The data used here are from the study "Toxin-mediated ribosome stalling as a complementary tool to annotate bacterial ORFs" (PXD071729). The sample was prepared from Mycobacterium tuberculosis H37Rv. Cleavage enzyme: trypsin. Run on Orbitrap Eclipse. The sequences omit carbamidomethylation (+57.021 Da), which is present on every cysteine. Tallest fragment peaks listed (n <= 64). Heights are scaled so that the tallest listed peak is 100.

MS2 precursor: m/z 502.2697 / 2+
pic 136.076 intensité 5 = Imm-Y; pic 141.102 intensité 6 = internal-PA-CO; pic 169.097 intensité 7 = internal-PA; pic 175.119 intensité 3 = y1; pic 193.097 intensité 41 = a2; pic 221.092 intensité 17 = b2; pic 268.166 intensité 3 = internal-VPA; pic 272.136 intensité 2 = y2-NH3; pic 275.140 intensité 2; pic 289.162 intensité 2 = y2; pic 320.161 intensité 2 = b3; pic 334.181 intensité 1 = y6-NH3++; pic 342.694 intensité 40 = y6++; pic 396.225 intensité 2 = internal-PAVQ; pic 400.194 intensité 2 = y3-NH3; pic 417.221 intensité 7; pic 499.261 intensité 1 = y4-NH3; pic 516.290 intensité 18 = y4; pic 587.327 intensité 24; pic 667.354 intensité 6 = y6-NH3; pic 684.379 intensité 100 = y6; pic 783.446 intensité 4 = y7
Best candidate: GYVPAVQNR (0.99)
Chemical formula: C44H70N14O13; Bond coverage: 5 of 8; Protein: DNA-directed RNA polymerase subunit alpha (rpoA, P9WGZ1); Taxon: Mycobacterium tuberculosis; Neutral mass: 1002.525 Da